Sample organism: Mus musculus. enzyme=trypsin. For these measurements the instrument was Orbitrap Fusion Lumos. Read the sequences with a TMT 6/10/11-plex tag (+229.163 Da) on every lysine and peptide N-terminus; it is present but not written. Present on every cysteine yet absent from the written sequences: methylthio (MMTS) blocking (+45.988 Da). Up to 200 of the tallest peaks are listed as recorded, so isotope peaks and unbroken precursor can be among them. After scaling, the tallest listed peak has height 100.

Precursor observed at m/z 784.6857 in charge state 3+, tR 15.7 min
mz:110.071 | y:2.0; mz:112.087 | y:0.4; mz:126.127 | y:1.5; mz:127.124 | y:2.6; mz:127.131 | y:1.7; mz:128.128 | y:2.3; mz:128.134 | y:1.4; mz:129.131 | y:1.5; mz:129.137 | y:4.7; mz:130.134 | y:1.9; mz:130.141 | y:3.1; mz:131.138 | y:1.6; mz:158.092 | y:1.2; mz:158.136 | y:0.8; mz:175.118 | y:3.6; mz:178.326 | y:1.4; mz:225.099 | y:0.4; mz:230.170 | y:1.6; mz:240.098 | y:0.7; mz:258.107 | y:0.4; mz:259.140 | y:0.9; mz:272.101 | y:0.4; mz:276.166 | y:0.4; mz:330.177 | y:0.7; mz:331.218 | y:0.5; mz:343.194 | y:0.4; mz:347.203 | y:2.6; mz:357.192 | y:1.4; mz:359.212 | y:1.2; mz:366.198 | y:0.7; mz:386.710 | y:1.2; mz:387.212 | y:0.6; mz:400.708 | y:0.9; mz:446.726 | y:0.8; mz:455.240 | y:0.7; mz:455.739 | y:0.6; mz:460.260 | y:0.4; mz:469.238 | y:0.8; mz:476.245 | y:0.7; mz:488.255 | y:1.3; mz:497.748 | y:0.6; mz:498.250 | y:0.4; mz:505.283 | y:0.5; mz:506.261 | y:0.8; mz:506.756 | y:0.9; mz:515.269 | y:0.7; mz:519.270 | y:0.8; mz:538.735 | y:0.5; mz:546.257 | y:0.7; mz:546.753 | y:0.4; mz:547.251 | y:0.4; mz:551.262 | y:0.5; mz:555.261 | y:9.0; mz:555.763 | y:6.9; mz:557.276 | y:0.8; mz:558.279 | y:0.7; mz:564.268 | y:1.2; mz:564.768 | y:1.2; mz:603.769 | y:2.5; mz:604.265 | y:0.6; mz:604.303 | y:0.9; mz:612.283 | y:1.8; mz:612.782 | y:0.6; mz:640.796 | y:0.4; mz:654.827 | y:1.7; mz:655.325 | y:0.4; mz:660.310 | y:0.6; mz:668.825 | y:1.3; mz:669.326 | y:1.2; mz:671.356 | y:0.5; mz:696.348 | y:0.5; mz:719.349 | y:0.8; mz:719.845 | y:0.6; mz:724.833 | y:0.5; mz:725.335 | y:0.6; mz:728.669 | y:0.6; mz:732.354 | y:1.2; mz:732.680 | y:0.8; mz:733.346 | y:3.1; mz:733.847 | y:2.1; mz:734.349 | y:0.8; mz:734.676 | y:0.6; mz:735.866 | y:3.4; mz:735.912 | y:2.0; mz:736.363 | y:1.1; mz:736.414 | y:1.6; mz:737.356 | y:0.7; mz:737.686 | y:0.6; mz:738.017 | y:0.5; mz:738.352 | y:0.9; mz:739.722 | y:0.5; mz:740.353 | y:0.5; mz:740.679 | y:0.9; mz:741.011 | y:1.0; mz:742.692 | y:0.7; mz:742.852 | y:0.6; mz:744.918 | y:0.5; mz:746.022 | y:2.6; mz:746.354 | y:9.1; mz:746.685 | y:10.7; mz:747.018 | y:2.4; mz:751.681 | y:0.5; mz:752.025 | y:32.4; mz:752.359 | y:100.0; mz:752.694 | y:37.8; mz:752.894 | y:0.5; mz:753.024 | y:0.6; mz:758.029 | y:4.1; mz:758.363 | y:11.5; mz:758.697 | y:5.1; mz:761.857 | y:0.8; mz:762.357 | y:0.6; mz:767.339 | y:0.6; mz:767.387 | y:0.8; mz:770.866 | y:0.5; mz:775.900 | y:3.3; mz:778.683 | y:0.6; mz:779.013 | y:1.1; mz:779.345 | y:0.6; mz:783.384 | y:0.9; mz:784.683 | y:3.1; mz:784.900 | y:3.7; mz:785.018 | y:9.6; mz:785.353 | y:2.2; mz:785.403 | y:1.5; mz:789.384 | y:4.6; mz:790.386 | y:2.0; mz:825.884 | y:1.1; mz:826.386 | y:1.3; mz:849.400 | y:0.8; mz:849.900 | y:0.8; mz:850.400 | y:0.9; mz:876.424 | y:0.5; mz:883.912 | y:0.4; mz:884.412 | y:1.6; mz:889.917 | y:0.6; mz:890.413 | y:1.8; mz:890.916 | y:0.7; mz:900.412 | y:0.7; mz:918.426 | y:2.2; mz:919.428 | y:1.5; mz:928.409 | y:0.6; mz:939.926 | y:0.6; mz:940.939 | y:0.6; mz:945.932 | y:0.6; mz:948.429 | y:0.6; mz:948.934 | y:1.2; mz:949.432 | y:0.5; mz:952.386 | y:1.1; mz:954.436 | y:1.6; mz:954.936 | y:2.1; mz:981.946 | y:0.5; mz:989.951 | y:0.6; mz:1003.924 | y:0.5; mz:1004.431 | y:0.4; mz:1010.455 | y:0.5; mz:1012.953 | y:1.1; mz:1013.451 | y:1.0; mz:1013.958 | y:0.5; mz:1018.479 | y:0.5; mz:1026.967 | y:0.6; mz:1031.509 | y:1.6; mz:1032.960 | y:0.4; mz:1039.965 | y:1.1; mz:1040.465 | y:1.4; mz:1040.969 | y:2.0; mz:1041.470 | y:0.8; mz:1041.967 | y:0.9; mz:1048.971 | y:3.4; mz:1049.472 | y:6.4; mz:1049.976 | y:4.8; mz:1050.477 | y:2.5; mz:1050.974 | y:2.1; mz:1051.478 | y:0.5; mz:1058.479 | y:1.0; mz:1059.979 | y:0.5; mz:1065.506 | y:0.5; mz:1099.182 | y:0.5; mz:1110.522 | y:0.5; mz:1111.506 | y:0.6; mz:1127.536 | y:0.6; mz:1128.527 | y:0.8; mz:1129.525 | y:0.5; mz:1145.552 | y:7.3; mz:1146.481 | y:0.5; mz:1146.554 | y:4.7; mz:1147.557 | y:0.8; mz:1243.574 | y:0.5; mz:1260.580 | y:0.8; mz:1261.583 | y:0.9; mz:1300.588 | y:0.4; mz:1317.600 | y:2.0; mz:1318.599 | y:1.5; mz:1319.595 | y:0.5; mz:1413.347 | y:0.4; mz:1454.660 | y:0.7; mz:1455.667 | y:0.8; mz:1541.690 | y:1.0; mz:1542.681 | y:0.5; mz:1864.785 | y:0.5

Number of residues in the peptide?
The peptide has 18 residues.

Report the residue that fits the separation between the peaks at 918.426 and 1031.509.
The spacing of 113.083 matches leucine or isoleucine (L/I), whose residue mass is 113.084.

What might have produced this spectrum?
  EES[+79.9663]RSHGDNLEGQQEATR [95%]

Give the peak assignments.
y1 +R at 175.118; y2 +T at 276.166; y3 +A at 347.203; y4 +E at 476.245; y5 +Q at 604.303; y7 +GQ at 789.384; y8 +E at 918.426; y9 +L at 1031.509; y10 +N at 1145.552; y11 +D at 1260.580; y12 +G at 1317.600; y13 +H at 1454.660; y14 +S at 1541.690; y15++ +R at 849.400; y16 +S[+79.9663] at 1864.785; b1 +E at 359.212; b2 +E at 488.255; y1-NH3 at 158.092; y2-NH3 at 259.140; y3-NH3 at 330.177; y8-H2O at 900.412; y10-H2O at 1127.536; y10-NH3 at 1128.527; y16-H3PO4++ at 883.912; y17-H3PO4++ at 948.429; b3-H3PO4 at 557.276; b4-H3PO4++ at 357.192; b5-H3PO4++ at 400.708; b6-H3PO4++ at 469.238; b7-H3PO4++ at 497.748; b8-H3PO4++ at 555.261; b9-H3PO4++ at 612.283; b10-H3PO4++ at 668.825; b11-H3PO4++ at 733.346; b12-H3PO4++ at 761.857; b13-H3PO4++ at 825.884; b14-H3PO4++ at 889.917; b15-H3PO4++ at 954.436; b16-H3PO4++ at 989.951; a1 at 331.218; a2 at 460.260; parent-H3PO4+++ at 752.025; parent-H2O+++ at 778.683; parent-NH3+++ at 779.013; parent+++ at 784.683; Imm-H at 110.071; Imm-R-NH3 at 112.087; cleaved tag at 230.170; reporter at 126.127; reporter at 127.124; reporter at 127.131; reporter at 128.128; reporter at 128.134; reporter at 129.131; reporter at 129.137; reporter at 130.134; reporter at 130.141; reporter at 131.138; b7-H3PO4++ 13C at 498.250; b8-H3PO4++ 13C at 555.763; b9-H3PO4++ 13C at 612.782; b10-H3PO4++ 13C at 669.326; b11-H3PO4++ 13C at 733.847; b11-H3PO4++ 13C2 at 734.349; b12-H3PO4++ 13C at 762.357; parent-NH3+++ 13C at 779.345; y7 13C at 790.386; b13-H3PO4++ 13C at 826.386; y15++ 13C at 849.900; y15++ 13C2 at 850.400; y8 13C at 919.428; y17-H3PO4++ 13C at 948.934; y17-H3PO4++ 13C2 at 949.432; b15-H3PO4++ 13C at 954.936; y10-NH3 13C at 1129.525; y10 13C at 1146.554; y10 13C2 at 1147.557; y11 13C at 1261.583; y12 13C at 1318.599; y12 13C2 at 1319.595; y13 13C at 1455.667; y14 13C at 1542.681